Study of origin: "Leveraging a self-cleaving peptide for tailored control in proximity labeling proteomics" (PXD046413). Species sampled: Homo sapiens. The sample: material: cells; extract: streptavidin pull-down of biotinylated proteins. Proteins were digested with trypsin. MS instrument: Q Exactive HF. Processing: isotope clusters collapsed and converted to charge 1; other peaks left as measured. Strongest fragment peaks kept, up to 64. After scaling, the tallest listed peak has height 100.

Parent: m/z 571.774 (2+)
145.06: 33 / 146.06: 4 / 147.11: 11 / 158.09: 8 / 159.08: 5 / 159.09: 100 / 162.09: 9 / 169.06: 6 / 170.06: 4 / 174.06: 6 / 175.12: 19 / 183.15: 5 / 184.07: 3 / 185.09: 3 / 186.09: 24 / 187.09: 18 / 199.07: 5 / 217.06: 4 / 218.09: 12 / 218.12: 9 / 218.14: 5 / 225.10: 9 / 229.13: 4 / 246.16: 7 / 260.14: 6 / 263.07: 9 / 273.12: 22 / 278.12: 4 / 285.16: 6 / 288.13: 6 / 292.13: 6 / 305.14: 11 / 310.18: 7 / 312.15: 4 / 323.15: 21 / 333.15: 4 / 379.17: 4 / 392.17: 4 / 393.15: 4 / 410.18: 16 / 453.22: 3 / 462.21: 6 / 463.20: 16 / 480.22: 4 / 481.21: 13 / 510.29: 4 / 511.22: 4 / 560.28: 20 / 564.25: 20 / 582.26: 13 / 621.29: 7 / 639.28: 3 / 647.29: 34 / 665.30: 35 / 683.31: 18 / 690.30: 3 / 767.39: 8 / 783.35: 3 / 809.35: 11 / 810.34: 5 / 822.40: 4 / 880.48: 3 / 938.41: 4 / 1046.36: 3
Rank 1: M[Oxidation]DIEQSLYK (fairly high, 90%)
Modified residues: oxidation on M1
Elemental formula: C49H79N11O18S
Theoretical neutral mass: 1141.5325 Da
Matched intensity: 7%
Organism: Homo sapiens
Measured neutral mass: 1141.533 Da
Residues the ladder does not order: M1-D2, E4-Q5, S6-L7
Fragment assignments: {"147.11": "y1", "310.18": "y2", "510.29": "y4", "767.39": "y6", "880.48": "y7", "263.07": "b2", "199.07": "b2-CH4SO", "312.15": "b3-CH4SO"}